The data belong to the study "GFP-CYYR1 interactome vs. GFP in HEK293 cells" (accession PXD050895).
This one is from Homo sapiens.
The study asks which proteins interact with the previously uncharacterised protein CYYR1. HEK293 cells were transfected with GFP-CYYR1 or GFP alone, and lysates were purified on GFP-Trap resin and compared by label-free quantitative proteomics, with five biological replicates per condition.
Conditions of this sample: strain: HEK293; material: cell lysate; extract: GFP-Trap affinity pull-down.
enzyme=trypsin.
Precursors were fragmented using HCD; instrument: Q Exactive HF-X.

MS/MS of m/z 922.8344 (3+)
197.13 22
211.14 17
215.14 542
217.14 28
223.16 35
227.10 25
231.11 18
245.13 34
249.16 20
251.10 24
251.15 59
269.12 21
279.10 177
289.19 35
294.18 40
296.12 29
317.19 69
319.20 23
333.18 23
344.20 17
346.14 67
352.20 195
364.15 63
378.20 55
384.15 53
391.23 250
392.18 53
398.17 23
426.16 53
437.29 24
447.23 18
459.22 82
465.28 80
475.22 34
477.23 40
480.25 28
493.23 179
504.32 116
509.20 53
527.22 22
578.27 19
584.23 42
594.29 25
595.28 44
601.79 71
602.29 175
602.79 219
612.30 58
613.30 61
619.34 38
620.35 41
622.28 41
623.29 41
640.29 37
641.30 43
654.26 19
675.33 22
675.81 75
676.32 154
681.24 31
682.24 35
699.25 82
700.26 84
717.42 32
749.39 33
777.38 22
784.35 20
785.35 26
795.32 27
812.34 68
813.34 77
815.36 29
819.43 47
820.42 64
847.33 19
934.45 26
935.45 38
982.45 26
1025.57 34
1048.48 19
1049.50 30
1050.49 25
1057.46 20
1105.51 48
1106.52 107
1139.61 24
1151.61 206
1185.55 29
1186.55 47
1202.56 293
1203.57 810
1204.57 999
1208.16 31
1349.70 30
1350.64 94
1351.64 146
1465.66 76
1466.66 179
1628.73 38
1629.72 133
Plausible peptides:
1) TLHLPVSTTLSDVLDRVSDTPSITAK (weak, 60%)
Measured neutral mass: 2765.481 Da
Matched peaks:
* 197.13 = b2-H2O+
* 215.14 = b2+
* 319.20 = y3+
* 352.20 = b3+
* 437.29 = a4+
* 465.28 = b4+
* 717.42 = y7+
* 1151.61 = y22++
* 1208.16 = y23++
Likely interfering peptide: TLYDFPGNDAEDLPFK (2+), giving y2+ 294.18, b3+ 378.20, y3+ 391.23, b4+ 493.23, y4+ 504.32, y5+ 619.34, b5+ 640.29, y8+ 934.45, y10+ 1105.51, y11+ 1202.56